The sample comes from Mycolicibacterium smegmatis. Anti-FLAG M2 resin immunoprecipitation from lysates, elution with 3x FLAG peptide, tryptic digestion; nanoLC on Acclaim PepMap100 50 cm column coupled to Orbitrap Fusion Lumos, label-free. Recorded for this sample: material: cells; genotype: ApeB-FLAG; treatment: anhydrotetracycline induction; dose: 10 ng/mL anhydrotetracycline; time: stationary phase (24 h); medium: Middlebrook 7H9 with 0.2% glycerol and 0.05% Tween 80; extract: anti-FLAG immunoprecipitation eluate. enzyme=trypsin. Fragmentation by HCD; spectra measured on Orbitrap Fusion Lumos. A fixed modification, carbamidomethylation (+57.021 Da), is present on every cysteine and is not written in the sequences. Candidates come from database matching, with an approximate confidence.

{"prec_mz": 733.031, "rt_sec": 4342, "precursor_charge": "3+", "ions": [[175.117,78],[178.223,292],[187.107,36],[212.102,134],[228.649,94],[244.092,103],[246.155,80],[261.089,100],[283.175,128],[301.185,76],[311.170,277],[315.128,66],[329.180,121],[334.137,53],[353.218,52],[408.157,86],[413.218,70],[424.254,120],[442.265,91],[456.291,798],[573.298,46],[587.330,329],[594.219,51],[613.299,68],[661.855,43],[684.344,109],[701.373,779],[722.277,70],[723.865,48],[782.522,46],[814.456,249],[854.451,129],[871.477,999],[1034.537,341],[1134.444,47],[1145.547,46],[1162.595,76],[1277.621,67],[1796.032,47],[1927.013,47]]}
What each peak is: 175.117 (y1 +R); 246.155 (y2 +A); 456.291 (y4 +PI); 228.649 (y4²⁺); 587.330 (y5 +M); 701.373 (y6 +N); 814.456 (y7 +L); 871.477 (y8 +G); 1034.537 (y9 +Y); 1162.595 (y10 +Q); 1277.621 (y11 +D); 329.180 (b4); 442.265 (b5 +I); 573.298 (b6 +M); 854.451 (y8-NH3); 212.102 (b3-H2O); 311.170 (b4-H2O); 424.254 (b5-H2O); 301.185 (a4); 187.107 (int SV); 244.092 (int DQ); 261.089 (int ME); 315.128 (int ADQ); 334.137 (int FAD); 408.157 (int MEF); 413.218 (int MPIA)
Peptide call: AASVIMEFADQYGLNMPIAR
Match probability: 99%
Chemical formula: C97H153N25O29S2
Monoisotopic mass: 2196.0707 Da
Matched intensity: 83%
Cleavages seen: 13 of 19
Order taken from the database: A1-V4, E7-A9, P17-I18